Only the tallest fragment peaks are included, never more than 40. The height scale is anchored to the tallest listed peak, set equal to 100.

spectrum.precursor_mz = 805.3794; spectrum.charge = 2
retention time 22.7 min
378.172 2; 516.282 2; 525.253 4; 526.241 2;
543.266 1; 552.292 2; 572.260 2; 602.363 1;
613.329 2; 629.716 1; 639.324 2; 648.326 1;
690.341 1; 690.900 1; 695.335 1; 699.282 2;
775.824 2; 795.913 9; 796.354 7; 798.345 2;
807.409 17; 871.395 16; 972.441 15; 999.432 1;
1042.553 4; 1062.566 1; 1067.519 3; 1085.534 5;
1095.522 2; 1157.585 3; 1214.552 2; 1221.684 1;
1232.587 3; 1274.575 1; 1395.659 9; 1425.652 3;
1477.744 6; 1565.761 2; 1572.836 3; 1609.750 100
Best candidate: DVYFLTGTDEHGQK (strong, 90%)
Modified residues: none
Precursor mass error: +1.4 ppm
Intensity explained: 65%
Measured neutral mass: 1608.744 Da
Order not shown by the fragments: D1-V2, G7-K14
Fragment matches: b3 (378.172), y10 2+ (543.266), y7-H2O (796.354), y8 (871.395), y9 (972.441), y10-H2O (1067.519), y10 (1085.534), y11 (1232.587), y12 (1395.659), prec (1609.750)

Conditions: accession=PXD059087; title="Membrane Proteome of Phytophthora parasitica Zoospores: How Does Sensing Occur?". The biological material was derived from Phytophthora nicotianae. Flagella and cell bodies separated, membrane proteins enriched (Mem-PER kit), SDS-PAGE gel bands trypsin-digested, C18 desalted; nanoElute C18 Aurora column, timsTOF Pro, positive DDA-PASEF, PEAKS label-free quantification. Conditions of this sample: material: zoospore flagella membrane fraction; time: zoospore stage; medium: V8 liquid medium, then 2% water agar for 7 days, zoospores released in water; extract: membrane-enriched (Mem-PER), SDS-PAGE gel band in-gel tryptic digest. Digestion enzyme: trypsin. MS/MS acquired on timsTOF Pro.